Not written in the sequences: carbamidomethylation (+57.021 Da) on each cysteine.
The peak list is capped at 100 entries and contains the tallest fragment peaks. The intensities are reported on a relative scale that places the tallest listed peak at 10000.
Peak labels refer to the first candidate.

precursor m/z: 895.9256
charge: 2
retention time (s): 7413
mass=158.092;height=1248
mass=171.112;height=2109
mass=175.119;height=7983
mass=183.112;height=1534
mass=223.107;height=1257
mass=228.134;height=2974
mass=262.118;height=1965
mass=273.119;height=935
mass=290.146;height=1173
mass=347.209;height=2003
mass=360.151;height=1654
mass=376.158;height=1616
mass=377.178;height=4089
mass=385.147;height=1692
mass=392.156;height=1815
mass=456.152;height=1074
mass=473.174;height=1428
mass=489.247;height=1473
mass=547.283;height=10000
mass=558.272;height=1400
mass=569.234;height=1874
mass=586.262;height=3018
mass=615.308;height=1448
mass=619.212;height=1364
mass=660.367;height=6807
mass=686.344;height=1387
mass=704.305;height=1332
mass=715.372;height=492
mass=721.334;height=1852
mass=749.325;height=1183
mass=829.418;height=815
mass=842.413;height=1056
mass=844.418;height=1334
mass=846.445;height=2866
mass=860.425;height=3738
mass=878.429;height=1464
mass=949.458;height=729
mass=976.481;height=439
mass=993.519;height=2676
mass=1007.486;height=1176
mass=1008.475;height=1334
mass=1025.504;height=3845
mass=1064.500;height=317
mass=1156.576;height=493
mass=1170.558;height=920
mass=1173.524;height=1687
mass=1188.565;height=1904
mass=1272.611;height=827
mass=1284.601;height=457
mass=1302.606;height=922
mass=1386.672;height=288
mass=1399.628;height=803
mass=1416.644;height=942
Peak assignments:
mz,ion
175.119,y1 +R
290.146,y2 +D
377.178,y3 +S
547.283,y5 +GL
660.367,y6 +I
878.429,y7 +W[Dioxidation]
1025.504,y8 +F
1188.565,y9 +Y
1302.606,y10 +N
1416.644,y11 +N
171.112,b2 +IG
228.134,b3 +G
489.247,b5 +FN
158.092,y1-NH3
273.119,y2-NH3
360.151,y3-NH3
860.425,y7-H2O
1007.486,y8-H2O
1008.475,y8-NH3
1170.558,y9-H2O
1284.601,y10-H2O
1399.628,y11-NH3
586.262,b6-NH3
749.325,b7-NH3
262.118,FN internal
376.158,FNN internal
392.156,NNY internal
Shortlist:
  IGGFNNYFW[Dioxidation]IGLSDR: 65%
Precursor neutral mass: 1789.837 Da

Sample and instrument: The sample under study is from Salmo salar. Sample conditions: material: blood plasma. The protease used was trypsin. Mass spectrometer used: Q Exactive.